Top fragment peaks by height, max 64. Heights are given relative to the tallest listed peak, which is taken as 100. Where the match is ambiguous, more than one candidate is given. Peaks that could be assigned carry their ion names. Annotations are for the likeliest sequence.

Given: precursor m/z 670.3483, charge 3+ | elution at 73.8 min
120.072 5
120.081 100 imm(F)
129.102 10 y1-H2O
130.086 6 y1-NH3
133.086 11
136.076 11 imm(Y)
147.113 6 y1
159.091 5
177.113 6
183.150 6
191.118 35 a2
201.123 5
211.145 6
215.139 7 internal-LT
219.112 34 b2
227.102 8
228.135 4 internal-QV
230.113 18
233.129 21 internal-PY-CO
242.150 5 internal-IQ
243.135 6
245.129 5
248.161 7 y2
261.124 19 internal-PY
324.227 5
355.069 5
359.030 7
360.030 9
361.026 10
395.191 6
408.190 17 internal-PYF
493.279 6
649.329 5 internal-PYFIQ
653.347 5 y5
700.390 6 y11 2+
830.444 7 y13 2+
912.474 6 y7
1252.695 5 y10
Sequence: FAMPYFIQVMKEYLTK 99%
Chemical formula: C97H145N19O23S2; Cleavages seen: 8 of 15; Observed mass: 2008.023 Da; Order taken from the database: F1-A2, P4-Y5, I7-V9, M10-K11, E12-L14

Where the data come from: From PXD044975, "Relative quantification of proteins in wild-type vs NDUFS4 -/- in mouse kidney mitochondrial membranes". Species: Mus musculus. The study examines how loss of complex I subunit NDUFS4, in a mouse model of Leigh syndrome, affects complex I structure, assembly and function. This dataset gives label-free relative quantification of proteins in kidney mitochondrial membranes from wild-type and ndufs4 knockout littermates, with repeated injections of one sample per genotype. The sample: material: kidney mitochondrial membranes; genotype: Ndufs4 knockout (-/-); health: Leigh syndrome model; time: age 4-5 weeks. Proteins were subjected to digestion with trypsin. Precursors were fragmented using HCD; instrument: Q Exactive HF.